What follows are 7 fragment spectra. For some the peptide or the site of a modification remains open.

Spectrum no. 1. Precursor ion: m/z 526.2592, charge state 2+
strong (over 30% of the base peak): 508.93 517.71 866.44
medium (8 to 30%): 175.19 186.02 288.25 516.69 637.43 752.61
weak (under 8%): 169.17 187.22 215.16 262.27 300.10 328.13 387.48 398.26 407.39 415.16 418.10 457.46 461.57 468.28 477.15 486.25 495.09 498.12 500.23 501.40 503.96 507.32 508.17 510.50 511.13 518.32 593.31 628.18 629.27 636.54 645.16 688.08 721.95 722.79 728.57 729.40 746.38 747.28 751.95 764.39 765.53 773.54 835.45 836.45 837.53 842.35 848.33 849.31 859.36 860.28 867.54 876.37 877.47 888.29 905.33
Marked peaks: [(517.71, "prec-H2O++"), (866.44, "y7"), (752.61, "y6"), (186.02, "b2"), (637.43, "y5"), (867.54, "y7 isotope"), (407.39, "y3"), (169.17, "b2-NH3"), (300.10, "b3"), (415.16, "b4"), (628.18, "b6-NH3"), (398.26, "b4-NH3")]
Putative peptide: GQNDDDLIR[+6.0201]
Confidence: 0.99
Competing matches: none
PTMs: a heavy SILAC label on R9 | Protein match: Clathrin heavy chain (CHC1, P22137) | Residues: 930-938 | Residues the ladder does not order: G1-Q2, L7-R9

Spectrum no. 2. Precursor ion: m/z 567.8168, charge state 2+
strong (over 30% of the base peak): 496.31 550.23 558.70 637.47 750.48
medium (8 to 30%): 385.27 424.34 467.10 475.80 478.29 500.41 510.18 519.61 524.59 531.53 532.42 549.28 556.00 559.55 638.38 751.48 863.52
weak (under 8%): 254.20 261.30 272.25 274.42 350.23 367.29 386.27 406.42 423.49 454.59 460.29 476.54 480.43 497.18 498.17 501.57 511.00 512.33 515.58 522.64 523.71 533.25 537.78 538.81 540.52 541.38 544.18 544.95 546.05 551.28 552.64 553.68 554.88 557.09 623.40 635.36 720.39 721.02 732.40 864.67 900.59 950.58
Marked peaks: [(750.48, "y6"), (558.70, "prec-H2O++"), (637.47, "y5"), (385.27, "b4 or y3"), (519.61, "y9++"), (500.41, "y4"), (751.48, "y6 isotope"), (475.80, "y8++"), (863.52, "b8 or y7"), (638.38, "y5 isotope"), (635.36, "b6"), (950.58, "y8"), (501.57, "y4 isotope"), (480.43, "b5-H2O")]
Putative peptide: PSSILHDLPR
Confidence: 0.99
Competing matches: none
PTMs: none | Protein match: Nucleolar protein NET1 (NET1, P47035) | Residues: 1068-1077 | Residues the ladder does not order: S3-I4, D7-R10

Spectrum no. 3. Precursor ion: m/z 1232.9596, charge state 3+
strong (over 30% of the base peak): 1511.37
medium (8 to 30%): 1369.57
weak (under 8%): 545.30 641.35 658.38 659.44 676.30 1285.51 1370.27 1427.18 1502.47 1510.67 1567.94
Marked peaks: nothing assigned
Putative peptide: not identified

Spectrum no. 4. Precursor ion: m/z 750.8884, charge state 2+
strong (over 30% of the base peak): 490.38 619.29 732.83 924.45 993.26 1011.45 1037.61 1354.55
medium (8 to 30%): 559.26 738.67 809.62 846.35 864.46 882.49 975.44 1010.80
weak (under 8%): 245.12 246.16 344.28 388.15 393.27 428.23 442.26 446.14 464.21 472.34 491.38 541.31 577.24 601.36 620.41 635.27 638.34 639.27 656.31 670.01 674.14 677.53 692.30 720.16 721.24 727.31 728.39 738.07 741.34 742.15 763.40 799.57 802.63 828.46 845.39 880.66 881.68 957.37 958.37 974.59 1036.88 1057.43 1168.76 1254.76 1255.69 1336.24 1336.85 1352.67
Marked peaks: [(924.45, "y8"), (1037.61, "y9"), (738.67, "y6"), (809.62, "y7"), (559.26, "b6-H2O"), (577.24, "b6"), (692.30, "b7"), (446.14, "b5-H2O"), (464.21, "b5"), (1168.76, "y10"), (763.40, "b8"), (670.01, "y12-H2O++")]
Putative peptide: GSSTMIDALEPFVK[+6.0201]
Confidence: 0.85
Competing matches: none
PTMs: a heavy SILAC label on K14 | Protein match: Dihydroxyacetone kinase 1 (DAK1, P54838) | Residues: 511-524 | Residues the ladder does not order: G1-T4, L9-K14

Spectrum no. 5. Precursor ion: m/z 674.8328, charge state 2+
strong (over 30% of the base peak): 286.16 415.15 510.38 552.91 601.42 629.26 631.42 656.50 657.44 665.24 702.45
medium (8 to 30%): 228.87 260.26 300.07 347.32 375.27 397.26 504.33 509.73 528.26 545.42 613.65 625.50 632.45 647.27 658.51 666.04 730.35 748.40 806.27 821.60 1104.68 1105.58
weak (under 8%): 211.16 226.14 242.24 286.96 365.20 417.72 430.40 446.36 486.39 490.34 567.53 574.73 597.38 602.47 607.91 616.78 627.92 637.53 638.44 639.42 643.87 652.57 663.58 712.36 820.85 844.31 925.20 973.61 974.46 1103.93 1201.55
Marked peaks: nothing assigned
Putative peptide: none found

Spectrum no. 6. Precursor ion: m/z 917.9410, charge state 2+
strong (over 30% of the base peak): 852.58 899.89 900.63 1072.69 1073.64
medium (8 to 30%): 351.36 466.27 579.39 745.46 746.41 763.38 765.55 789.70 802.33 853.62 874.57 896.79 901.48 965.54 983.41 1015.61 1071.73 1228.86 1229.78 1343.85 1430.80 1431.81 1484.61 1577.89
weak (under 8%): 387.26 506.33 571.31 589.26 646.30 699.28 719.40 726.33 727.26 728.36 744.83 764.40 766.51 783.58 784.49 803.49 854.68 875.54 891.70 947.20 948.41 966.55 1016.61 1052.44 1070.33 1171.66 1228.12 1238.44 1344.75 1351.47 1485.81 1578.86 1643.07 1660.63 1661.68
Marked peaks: [(1072.69, "y9"), (852.58, "y7"), (1073.64, "y9 isotope"), (1015.61, "y8"), (745.46, "b7-H2O"), (765.55, "y6"), (763.38, "b7"), (789.70, "y14++"), (466.27, "y4"), (1228.86, "y11"), (965.54, "b9-H2O"), (802.33, "b8-H2O"), (579.39, "y5"), (1430.80, "y13"), (351.36, "y3"), (1343.85, "y12"), (983.41, "b9"), (1229.78, "y11 isotope"), (1484.61, "b13"), (1431.81, "y13 isotope"), (1577.89, "y14"), (646.30, "b6-H2O"), (1016.61, "y8 isotope"), (1344.75, "y12 isotope"), (1171.66, "y10"), (387.26, "b3-H2O"), (1052.44, "b10-H2O"), (1485.81, "b13 isotope"), (764.40, "b7 isotope"), (766.51, "y6 isotope"), (1578.86, "y14 isotope"), (589.26, "b5-H2O")]
Putative peptide: EQFSDGVGYSWIDGLR[+6.0201]
Confidence: 0.99
Competing matches: none
PTMs: a heavy SILAC label on R16 | Protein match: Asparagine synthetase [glutamine-hydrolyzing] 2 (ASN2, P49090) | Residues: 479-494 | Residues the ladder does not order: E1-Q2, G14-R16

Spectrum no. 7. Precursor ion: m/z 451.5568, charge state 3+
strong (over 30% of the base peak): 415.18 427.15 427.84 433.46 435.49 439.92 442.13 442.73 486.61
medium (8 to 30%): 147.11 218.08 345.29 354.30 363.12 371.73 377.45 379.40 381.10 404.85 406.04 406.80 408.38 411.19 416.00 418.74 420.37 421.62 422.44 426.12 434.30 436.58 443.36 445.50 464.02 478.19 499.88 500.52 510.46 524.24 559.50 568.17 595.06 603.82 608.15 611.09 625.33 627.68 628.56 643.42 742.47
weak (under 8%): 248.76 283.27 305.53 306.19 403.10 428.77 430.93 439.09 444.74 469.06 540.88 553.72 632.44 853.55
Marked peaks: [(415.18, "y7++"), (427.15, "b8++"), (500.52, "y4"), (354.30, "b7-H2O++"), (371.73, "y6++"), (524.24, "b5"), (363.12, "b7++"), (742.47, "y6"), (628.56, "y5"), (306.19, "b6++"), (853.55, "b8")]
Putative peptide: DHGDVSNQLYAK[+6.0201]
Confidence: 0.40
Competing matches: none

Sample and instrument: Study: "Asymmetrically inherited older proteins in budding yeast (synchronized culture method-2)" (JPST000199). The sample was prepared from Saccharomyces cerevisiae. Digestion of the proteins employed trypsin. Instrument | LTQ Orbitrap. The fragment scans are low resolution (about ±0.5 m/z).